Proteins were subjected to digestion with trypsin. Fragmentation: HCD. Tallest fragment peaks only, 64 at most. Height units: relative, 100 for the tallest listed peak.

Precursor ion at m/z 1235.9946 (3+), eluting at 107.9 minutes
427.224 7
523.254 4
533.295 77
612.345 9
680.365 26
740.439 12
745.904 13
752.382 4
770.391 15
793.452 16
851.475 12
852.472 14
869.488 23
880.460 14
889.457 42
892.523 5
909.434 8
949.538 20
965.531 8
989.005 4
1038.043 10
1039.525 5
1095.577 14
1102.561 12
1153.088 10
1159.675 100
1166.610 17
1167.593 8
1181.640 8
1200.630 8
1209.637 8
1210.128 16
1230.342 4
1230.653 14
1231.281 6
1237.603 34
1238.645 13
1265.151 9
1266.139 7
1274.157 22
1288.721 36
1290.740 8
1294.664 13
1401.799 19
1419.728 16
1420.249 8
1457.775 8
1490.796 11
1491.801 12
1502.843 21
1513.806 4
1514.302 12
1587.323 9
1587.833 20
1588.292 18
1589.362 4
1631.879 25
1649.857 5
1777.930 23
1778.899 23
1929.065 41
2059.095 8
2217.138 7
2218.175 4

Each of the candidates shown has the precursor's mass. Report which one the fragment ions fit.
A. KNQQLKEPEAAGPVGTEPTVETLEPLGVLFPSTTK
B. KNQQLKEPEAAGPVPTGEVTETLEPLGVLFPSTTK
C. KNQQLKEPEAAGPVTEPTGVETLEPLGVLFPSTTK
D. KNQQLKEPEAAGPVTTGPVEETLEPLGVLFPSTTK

Candidate A: KNQQLKEPEAAGPVGTEPTVETLEPLGVLFPSTTK.

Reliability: almost certain
Assigned peaks: {"internal-PEAAGP": 523.254, "y5": 533.295, "b5": 612.345, "y6": 680.365, "b6": 740.439, "b14^2+": 745.904, "y7": 793.452, "b7-H2O": 851.475, "b7-NH3": 852.472, "b7": 869.488, "b17-H2O^2+": 880.460, "b17^2+": 889.457, "y8": 892.523, "y9": 949.538, "b20^2+": 1038.043, "b9": 1095.577, "b21^2+": 1102.561, "b22^2+": 1153.088, "y11": 1159.675, "b10": 1166.610, "b23-H2O^2+": 1200.630, "b23^2+": 1209.637, "b24-H2O^2+": 1265.151, "b24^2+": 1274.157, "y12": 1288.721, "b12": 1294.664, "y13": 1401.799, "b14": 1490.796, "b14 M+1": 1491.801, "y14": 1502.843, "b29^2+": 1513.806, "b29^2+ M+1": 1514.302, "b30^2+": 1587.323, "b30^2+ M+1": 1587.833, "y15": 1631.879, "b17": 1777.930, "y18": 1929.065}